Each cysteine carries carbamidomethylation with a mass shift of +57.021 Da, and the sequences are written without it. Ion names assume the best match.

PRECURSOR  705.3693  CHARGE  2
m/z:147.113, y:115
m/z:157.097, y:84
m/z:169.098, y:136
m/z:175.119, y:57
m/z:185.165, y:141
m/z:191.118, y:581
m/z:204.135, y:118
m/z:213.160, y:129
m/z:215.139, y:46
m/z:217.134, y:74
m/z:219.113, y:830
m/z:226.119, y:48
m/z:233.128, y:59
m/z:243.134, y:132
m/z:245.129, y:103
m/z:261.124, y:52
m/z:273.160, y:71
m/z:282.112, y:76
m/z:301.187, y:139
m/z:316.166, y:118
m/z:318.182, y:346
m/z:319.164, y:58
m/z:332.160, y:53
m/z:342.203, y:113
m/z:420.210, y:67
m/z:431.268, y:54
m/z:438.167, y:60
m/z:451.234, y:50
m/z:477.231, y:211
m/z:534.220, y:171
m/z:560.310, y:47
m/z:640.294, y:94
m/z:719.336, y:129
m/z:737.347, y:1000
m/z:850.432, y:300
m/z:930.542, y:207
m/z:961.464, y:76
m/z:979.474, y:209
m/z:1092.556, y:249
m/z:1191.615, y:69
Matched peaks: 147.11 is y1 +K; 204.14 is y2 +G; 319.16 is y3 +D; 420.21 is y4 +T; 477.23 is y5 +G; 640.29 is y6 +Y; 737.35 is y7 +P; 850.43 is y8 +L; 979.47 is y9 +E; 1092.56 is y10 +L; 219.11 is b2 +AF; 318.18 is b3 +V; 431.27 is b4 +L; 560.31 is b5 +E; 719.34 is y7-H2O; 961.46 is y9-H2O; 191.12 is a2; 185.17 is int. VL-CO; 213.16 is int. VL; 215.14 is int. LE-CO; 233.13 is int. PY-CO; 243.13 is int. LE; 261.12 is int. PY; 342.20 is int. VLE; 534.22 is int. PYGTD
Candidates, best first:
* AFVLELPYGTDGK	99%
PTMs: none
Chemical formula: C66H100N14O20
Matched intensity: 80%
Cleavages seen: 11 of 12
Species: Bombyx mori
Measured neutral mass: 1408.724 Da

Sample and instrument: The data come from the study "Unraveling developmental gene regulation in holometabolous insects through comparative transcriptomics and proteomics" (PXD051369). Taxonomy: Bombyx mori. Experimental condition: material: whole animal; time: egg, freshly laid (white); stage: egg. Protease: trypsin. The measurements used Orbitrap Exploris 480 as the mass spectrometer and HCD for fragmentation.